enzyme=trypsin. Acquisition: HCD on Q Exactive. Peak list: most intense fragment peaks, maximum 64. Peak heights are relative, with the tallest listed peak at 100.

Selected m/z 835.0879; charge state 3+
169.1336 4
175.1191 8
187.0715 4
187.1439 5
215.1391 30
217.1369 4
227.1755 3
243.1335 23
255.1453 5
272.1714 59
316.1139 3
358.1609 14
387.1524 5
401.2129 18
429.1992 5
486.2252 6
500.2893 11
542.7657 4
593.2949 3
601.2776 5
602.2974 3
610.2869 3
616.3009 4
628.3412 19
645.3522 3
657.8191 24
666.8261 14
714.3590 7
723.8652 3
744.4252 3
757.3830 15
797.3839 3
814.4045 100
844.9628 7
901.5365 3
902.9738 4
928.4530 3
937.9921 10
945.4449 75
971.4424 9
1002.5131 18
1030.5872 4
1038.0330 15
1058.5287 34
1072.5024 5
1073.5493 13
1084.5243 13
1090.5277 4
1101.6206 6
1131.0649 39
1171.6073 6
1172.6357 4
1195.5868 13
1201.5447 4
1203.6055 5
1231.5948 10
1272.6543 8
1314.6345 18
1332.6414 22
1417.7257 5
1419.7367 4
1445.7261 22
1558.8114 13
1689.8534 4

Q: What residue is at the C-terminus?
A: The residue is arginine (R).

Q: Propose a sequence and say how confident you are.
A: IEDAAEADRIFTILMGEQVEPR, confident, 99%

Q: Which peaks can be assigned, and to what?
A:
m/z 814.4045: y7
m/z 945.4449: y8
m/z 272.1714: y2
m/z 1131.0649: y20²⁺
m/z 1058.5287: y9
m/z 215.1391: a2
m/z 657.8191: b12-H2O²⁺
m/z 243.1335: b2
m/z 1445.7261: b13
m/z 1332.6414: b12
m/z 628.3412: y5
m/z 1314.6345: b12-H2O
m/z 1002.5131: y17²⁺
m/z 401.2129: y3
m/z 1038.0330: y18²⁺
m/z 757.3830: y6
m/z 666.8261: b12²⁺
m/z 358.1609: b3
m/z 1073.5493: y19²⁺
m/z 1558.8114: b14
m/z 1195.5868: y21²⁺
m/z 1084.5243: b10
m/z 1231.5948: b11
m/z 937.9921: y16²⁺
m/z 971.4424: b9
m/z 175.1191: y1
m/z 1272.6543: y11
m/z 844.9628: y14²⁺
m/z 714.3590: b13-H2O²⁺
m/z 1171.6073: y10
m/z 486.2252: b9²⁺
m/z 1417.7257: a13
m/z 1203.6055: a11
m/z 255.1453: y2-NH3
m/z 387.1524: EDAA internal
m/z 429.1992: b4
m/z 616.3009: b11²⁺
m/z 187.0715: DA internal
m/z 542.7657: b10²⁺
m/z 1689.8534: b15
m/z 1419.7367: y12
m/z 316.1139: EDA internal
m/z 797.3839: y7-NH3
m/z 227.1755: IL internal

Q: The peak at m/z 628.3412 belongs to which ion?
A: m/z 628.3412 is identified as y5, representing the last 5 residues (QVEPR), charge 1+.

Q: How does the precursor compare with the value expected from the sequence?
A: Calculated m/z 835.0881 implies an error of -0.2 ppm.

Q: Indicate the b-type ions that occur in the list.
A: b2, b3, b4, b9, b10, b11, b12, b13, b14 and b15.